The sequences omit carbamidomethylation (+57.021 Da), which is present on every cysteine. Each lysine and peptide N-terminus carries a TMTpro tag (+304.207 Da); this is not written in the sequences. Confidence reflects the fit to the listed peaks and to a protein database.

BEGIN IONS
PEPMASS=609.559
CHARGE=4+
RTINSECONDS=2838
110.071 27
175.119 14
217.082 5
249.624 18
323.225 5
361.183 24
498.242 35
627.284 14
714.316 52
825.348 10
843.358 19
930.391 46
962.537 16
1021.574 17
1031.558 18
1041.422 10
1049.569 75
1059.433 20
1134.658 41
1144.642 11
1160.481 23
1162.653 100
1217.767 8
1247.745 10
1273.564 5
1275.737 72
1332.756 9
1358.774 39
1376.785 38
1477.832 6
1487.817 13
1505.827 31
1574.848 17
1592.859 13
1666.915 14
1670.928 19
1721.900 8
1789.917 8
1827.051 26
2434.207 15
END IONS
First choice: RPEFQSLLTESESEHGER
Probability correct: 0.99
PTMs: only the fixed ones
Molecular formula: C97[13C]7H164N28[15N]2O37
Bond coverage: 12 of 17
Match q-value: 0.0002
Source protein: RCG25289 (Epm2aip1, A6I3J2)
Protein positions: 316-333
Neutral mass: 2434.207 Da
Stretches of unproven order: R1-Q5, G16-E17
Annotated peaks: 110.071 = imm H, 175.119 = y1, 217.082 = int ES, 249.624 = y4++, 361.183 = y3, 498.242 = y4, 627.284 = y5, 714.316 = y6, 825.348 = y7-H2O, 843.358 = y7, 930.391 = y8, 962.537 = b5, 1021.574 = a6, 1031.558 = b6-H2O, 1041.422 = y9-H2O, 1049.569 = b6, 1059.433 = y9, 1134.658 = a7, 1144.642 = b7-H2O, 1160.481 = y10, 1162.653 = b7, 1247.745 = a8, 1273.564 = y11, 1275.737 = b8, 1358.774 = b9-H2O, 1376.785 = b9, 1477.832 = a10, 1487.817 = b10-H2O, 1505.827 = b10, 1574.848 = b11-H2O, 1592.859 = b11, 1721.900 = b12

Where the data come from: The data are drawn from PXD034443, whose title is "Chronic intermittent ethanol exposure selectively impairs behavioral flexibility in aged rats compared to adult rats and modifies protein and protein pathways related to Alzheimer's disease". Origin (species): Rattus norvegicus. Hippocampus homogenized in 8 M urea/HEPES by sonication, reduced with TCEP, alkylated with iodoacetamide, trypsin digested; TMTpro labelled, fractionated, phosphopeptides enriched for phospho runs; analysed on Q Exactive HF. Sample conditions: material: hippocampus; time: young adult (8 weeks old at start); tmt mix: ethanol gavage and water gavage rats; fraction: 17. The sample was digested using trypsin. The instrument in this experiment was Q Exactive HF.